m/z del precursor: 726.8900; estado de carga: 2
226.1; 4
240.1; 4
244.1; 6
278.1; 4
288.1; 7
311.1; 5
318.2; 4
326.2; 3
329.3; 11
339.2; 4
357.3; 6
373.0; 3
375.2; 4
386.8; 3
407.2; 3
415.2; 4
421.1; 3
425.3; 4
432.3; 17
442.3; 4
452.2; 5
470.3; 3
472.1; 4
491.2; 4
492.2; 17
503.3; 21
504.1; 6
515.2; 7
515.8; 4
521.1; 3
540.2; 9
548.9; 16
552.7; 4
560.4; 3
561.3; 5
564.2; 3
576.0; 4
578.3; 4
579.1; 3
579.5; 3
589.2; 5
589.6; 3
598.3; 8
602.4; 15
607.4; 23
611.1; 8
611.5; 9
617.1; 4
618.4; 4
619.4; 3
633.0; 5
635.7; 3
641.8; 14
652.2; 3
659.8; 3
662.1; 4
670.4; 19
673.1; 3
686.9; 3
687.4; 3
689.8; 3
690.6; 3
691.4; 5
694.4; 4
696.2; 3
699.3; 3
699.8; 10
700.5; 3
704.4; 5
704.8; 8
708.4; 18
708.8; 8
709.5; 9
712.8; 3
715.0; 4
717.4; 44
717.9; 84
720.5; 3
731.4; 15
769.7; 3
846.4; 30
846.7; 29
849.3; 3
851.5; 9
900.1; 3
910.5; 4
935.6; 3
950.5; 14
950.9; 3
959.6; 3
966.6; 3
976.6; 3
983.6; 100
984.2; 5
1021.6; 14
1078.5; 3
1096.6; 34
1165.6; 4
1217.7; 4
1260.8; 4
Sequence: IGSVLHDEVAGSLR
How sure: almost certain, 99%
Formula: C62H105N19O21; Theoretical neutral mass: 1451.7732 Da; Explained intensity: 55%; Cleavages seen: 10 of 13; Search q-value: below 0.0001; From protein: Uncharacterized protein (AB1Y20_005371, A0AB34J5M2); Protein's organism: Prymnesium parvum; Observed mass: 1451.765 Da; Order taken from the database: S3-V4, G11-S12, L13-R14
Ions assigned:
ion	m/z
a4	329.3
b4-18	339.2
y4	432.3
a5	442.3
b5-18	452.2
b5	470.3
y9^2	492.2
y5	503.3
y5+i	504.1
y10^2	548.9
y6	602.4
b6	607.4
y12^2	641.8
y13^2	670.4
a7	694.4
b7-18	704.4
p-18^2	717.9
y7	731.4
y8	846.4
b8	851.5
b9	950.5
y9	983.6
b10	1021.6
y10	1096.6
b12	1165.6

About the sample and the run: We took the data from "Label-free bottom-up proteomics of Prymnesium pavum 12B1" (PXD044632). The sample under study is from Prymnesium parvum. Sample details: strain: 12B1; material: lyophilized cell pellet; extract: tryptic peptides (urea/SDS lysate). The proteins were cleaved with trypsin. Instrument used: Orbitrap Fusion. Fragmentation used: CID. MS2 resolution: low (0.5 m/z tolerance).